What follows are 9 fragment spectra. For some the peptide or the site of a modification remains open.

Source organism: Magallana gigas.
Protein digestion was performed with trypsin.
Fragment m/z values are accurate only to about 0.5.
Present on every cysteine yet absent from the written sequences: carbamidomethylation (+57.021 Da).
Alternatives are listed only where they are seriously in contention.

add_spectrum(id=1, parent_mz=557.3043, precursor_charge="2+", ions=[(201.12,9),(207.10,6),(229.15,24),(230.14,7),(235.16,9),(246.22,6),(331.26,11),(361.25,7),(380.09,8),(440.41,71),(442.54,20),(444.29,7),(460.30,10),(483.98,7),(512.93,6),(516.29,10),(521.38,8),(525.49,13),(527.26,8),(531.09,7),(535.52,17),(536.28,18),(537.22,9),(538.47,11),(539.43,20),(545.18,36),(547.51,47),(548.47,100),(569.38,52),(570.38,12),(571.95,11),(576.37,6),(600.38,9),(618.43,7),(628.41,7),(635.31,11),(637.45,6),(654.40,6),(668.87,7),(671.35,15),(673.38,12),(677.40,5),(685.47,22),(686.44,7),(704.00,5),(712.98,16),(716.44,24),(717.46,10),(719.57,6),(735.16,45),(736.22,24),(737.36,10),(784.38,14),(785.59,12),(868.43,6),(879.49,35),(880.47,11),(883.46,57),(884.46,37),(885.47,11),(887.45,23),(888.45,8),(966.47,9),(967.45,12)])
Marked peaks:
246.22  y2
569.38  y5
716.44  y6
879.49  y7
440.41  y7^2
966.47  y8
483.98  y8^2
235.16  b2
545.18  b4
868.43  b7
967.45  b8
229.15  y2-NH3
380.09  b3-H2O
527.26  b4-H2O
207.10  a2
548.47  prec-H2O^2
570.38  y5+i
717.46  y6+i
880.47  y7+i
Best hit: FSYM[Oxidation]PIIVK, 0.99
Chemical formula: C54H84N10O13S
Bond coverage: 6 of 8
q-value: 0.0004
Neutral mass: 1112.594 Da

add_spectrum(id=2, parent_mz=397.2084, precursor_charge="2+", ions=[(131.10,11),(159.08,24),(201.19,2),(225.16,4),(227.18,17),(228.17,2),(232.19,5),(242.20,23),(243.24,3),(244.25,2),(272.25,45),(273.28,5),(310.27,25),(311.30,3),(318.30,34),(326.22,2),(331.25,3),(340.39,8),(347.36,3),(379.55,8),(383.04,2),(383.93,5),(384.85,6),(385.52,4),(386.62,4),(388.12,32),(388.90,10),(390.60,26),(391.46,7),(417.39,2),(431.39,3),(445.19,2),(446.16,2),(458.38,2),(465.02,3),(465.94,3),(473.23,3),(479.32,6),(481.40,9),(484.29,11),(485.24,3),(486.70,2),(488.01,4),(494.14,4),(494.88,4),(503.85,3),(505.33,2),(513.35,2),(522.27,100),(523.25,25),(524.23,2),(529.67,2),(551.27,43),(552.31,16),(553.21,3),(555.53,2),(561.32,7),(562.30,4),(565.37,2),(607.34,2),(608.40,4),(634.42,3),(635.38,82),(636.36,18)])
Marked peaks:
310.27  y2
522.27  y4
635.38  y5
318.30  y5^2
159.08  b2
272.25  b3
484.29  b5
131.10  a2
388.12  prec-H2O^2
485.24  b5+i
523.25  y4+i
636.36  y5+i
Best hit: SALPDYK, 0.75
Neutral mass: 792.402 Da

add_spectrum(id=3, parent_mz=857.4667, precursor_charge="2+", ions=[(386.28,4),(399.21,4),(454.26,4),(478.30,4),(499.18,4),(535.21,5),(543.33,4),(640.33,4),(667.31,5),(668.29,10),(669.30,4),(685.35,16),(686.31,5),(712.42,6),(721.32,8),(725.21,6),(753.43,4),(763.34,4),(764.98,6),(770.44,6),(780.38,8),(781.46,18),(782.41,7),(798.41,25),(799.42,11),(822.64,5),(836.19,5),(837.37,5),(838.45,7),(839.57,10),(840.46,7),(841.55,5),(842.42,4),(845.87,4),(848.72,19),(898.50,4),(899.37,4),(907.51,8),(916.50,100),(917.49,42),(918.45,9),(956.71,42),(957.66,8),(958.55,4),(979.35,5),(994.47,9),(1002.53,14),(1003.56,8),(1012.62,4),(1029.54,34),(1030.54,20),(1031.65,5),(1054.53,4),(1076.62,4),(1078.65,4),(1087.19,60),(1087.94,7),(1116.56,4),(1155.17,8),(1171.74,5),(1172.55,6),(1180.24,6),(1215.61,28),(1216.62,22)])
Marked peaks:
478.30  y4
916.50  y9
1029.54  y10
1215.61  y11
499.18  b5
685.35  b6
798.41  b7
898.50  y9-H2O
1012.62  y10-NH3
667.31  b6-H2O
668.29  b6-NH3
780.38  b7-H2O
781.46  b7-NH3
838.45  b8-NH3
770.44  a7
848.72  prec-H2O^2
669.30  b6-NH3+i
686.31  b6+i
782.41  b7-NH3+i
799.42  b7+i
917.49  y9+i
1030.54  y10+i
1216.62  y11+i
Best hit: INGDVWLGPNAVLAFK, 0.90
Chemical formula: C81H124N20O21
Bond coverage: 4 of 15
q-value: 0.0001
Neutral mass: 1712.919 Da

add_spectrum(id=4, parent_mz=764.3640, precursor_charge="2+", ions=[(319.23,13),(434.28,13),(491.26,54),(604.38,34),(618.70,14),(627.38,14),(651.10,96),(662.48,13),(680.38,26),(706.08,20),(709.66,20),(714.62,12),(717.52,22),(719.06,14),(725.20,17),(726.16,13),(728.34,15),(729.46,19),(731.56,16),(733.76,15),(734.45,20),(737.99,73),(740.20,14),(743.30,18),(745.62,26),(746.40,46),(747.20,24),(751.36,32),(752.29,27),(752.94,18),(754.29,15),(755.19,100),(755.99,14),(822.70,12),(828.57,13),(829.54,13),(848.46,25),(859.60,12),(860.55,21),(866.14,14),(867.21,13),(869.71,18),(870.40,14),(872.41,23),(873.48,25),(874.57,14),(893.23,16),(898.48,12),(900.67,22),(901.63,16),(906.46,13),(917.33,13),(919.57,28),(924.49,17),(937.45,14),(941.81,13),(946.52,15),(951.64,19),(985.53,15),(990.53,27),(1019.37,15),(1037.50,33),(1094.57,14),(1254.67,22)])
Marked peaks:
319.23  y3
434.28  y4
491.26  y5
604.38  y6
717.52  y7
848.46  y8
919.57  y9
990.53  y10
1254.67  y12
680.38  b6
924.49  b8
1037.50  b9
1094.57  b10
906.46  b8-H2O
755.19  prec-H2O^2
Best hit: LCTYAAMLLGDSGR, 0.90
Chemical formula: C64H106N18O21S2
Bond coverage: 9 of 13
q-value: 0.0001
Neutral mass: 1526.713 Da

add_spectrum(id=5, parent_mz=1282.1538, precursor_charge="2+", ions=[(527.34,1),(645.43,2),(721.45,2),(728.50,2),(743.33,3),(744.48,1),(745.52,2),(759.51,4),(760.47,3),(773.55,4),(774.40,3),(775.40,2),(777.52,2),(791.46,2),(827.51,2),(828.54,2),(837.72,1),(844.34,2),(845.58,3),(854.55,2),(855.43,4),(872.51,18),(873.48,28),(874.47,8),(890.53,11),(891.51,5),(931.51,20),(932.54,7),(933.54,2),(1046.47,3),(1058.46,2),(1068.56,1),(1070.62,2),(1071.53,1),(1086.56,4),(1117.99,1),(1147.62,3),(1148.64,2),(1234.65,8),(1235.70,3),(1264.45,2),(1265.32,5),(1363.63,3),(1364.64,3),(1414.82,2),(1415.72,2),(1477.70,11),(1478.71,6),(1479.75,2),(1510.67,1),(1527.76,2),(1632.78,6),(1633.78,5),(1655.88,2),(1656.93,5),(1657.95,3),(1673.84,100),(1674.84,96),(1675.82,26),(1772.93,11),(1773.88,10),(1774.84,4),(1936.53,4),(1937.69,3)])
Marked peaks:
931.51  y8
1046.47  y9
1147.62  y10
1234.65  y11
1363.63  y12
1477.70  y13
1673.84  y15
1772.93  y16
890.53  b8
1086.56  b10
1632.78  b15
1655.88  y15-H2O
1656.93  y15-NH3
872.51  b8-H2O
873.48  b8-NH3
1068.56  b10-H2O
874.47  b8-NH3+i
891.51  b8+i
932.54  y8+i
1148.64  y10+i
1235.70  y11+i
1364.64  y12+i
1478.71  y13+i
1633.78  b15+i
1657.95  y15-NH3+i
1674.84  y15+i
1773.88  y16+i
Best hit: LGELNTYVPVNESTDPLNEAFIK, 0.90
Chemical formula: C115H179N27O39
Bond coverage: 8 of 22
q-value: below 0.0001
Neutral mass: 2562.293 Da

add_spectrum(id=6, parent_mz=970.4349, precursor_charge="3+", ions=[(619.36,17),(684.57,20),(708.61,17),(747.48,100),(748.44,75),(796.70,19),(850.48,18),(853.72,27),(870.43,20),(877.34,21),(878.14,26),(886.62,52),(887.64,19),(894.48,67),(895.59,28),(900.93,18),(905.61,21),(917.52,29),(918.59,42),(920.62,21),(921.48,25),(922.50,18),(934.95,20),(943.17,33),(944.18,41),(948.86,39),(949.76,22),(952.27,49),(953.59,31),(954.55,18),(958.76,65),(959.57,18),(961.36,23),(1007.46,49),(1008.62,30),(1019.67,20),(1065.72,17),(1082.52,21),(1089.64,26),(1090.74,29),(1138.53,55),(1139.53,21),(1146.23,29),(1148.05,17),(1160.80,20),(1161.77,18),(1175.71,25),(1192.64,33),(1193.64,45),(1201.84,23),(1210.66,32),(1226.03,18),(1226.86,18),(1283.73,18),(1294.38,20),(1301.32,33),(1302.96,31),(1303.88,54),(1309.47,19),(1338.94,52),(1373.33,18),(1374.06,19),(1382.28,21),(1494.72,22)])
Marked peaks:
619.36  y6
747.48  y7
894.48  y8
1007.46  y9
1138.53  y10
1301.32  y11
708.61  y12^2
1309.47  y23^2
1494.72  b13
886.62  b15^2
952.27  b16^2
1146.23  b19^2
1302.96  b22^2
1338.94  b23^2
1382.28  b24^2
943.17  b16-H2O^2
877.34  y8-NH3 or b15-H2O^2
895.59  y8+i
1139.53  y10+i
Best hit: YEYNGPRDETGIVNYMIM[Oxidation]QQGEASK, 0.90
Chemical formula: C124H189N33O44S2
Bond coverage: 11 of 24
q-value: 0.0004
Neutral mass: 2908.283 Da

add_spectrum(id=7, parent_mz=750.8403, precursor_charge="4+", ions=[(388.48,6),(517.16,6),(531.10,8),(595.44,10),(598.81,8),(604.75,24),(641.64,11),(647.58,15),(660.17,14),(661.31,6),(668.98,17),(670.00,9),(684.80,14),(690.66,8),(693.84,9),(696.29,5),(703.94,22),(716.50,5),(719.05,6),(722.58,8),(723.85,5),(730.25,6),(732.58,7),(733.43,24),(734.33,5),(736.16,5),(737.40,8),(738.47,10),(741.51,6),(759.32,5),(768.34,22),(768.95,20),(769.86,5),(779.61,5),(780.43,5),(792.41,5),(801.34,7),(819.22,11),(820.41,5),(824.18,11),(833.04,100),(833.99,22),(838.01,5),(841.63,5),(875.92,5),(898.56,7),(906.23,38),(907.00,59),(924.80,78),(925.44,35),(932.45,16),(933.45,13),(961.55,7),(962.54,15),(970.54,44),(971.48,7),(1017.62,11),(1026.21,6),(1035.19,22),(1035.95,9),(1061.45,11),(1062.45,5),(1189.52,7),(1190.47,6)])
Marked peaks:
703.94  y12^2
768.34  y13^2
833.04  y14^2
906.23  y15^2
604.75  y15^3
970.54  y16^2
647.58  y16^3
1035.19  y17^2
819.22  b7
932.45  b8
1061.45  b9
1189.52  b10
595.44  b10^2
668.98  b11^2
733.43  b12^2
841.63  b14^2
801.34  b7-H2O
820.41  b7+i
1062.45  b9+i
1190.47  b10+i
Best hit: KLDMEDSLEQFEESDENADNKVTWK, 0.99
Chemical formula: C127H194N32O50S
Bond coverage: 8 of 24
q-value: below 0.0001
Neutral mass: 2999.332 Da

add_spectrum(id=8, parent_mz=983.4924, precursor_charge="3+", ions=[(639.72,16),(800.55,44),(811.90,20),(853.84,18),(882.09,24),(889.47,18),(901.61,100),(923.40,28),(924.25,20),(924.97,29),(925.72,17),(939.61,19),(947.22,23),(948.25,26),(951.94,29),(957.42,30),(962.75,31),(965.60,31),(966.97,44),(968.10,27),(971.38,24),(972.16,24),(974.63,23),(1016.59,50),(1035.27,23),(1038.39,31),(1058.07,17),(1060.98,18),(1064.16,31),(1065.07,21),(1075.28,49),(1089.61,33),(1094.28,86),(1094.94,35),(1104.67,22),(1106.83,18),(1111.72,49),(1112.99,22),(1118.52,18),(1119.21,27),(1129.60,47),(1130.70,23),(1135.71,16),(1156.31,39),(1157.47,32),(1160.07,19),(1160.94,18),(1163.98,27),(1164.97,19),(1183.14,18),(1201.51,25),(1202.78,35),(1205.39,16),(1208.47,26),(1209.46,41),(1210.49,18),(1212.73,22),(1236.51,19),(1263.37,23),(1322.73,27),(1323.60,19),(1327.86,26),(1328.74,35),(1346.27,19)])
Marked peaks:
800.55  y8
901.61  y9
1016.59  y10
1129.60  y11
966.97  b17^2
1075.28  b19^2
1130.70  y11+i
Best hit: FQCSMVNNPVLDSLTIIDTPGILSGEK, 0.60
Neutral mass: 2947.455 Da

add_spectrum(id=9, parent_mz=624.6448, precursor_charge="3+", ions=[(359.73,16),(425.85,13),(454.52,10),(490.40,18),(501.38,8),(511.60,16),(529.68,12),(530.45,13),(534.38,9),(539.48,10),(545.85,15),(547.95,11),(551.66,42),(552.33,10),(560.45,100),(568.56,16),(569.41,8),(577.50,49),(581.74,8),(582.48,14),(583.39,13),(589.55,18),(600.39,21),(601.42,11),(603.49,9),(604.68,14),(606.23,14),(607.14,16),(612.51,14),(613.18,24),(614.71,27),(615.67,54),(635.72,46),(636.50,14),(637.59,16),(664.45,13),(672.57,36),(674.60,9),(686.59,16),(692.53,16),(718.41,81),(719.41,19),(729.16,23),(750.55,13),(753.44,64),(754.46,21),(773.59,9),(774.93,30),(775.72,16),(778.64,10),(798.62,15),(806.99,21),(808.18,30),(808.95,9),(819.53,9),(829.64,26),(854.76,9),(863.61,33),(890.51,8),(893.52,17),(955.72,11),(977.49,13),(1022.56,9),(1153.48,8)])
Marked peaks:
501.38  y4
664.45  y5
778.64  y6
893.52  y7
1022.56  y8
560.45  y9^2
753.44  b6
425.85  b7^2
490.40  b8^2
547.95  b9^2
604.68  b10^2
686.59  b11^2
750.55  b12^2
806.99  b13^2
863.61  b14^2
672.57  y11-H2O^2
754.46  b6+i
Best hit: MLHEELPEDNYQILK, 0.99
Chemical formula: C83H130N20O27S
Bond coverage: 9 of 14
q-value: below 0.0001
Neutral mass: 1870.913 Da